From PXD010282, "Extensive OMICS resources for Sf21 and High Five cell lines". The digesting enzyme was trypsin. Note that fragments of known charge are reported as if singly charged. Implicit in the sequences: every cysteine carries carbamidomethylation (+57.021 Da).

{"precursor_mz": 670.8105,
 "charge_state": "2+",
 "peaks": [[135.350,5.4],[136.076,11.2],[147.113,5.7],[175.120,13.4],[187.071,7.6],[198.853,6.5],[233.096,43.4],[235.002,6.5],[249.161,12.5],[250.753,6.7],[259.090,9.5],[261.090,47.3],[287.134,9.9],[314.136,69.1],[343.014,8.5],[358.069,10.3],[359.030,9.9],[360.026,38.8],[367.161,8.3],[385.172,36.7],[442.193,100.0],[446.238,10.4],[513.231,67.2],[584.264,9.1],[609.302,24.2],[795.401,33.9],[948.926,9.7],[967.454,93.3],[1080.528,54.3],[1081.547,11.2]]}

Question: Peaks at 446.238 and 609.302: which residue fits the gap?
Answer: The interval measures 163.064 and matches tyrosine (Y), residue mass 163.063.

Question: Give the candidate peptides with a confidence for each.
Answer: MELGDSVYAAER (99%)

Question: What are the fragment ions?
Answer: 175.120: y1 +R, 446.238: y4 +AAE, 609.302: y5 +Y, 795.401: y7 +SV, 967.454: y9 +GD, 1080.528: y10 +L, 261.090: b2 +ME, 287.134: y2-NH3, 233.096: a2, 136.076: imm Y

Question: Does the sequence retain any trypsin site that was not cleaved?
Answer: No missed cleavages.

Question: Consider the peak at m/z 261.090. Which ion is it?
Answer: The peak at m/z 261.090 belongs to b2, i.e. the first 2 residues (ME), charge 1+.

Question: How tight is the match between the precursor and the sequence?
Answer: Calc. m/z 670.8112, error -1.0 ppm.

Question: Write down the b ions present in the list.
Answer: b2.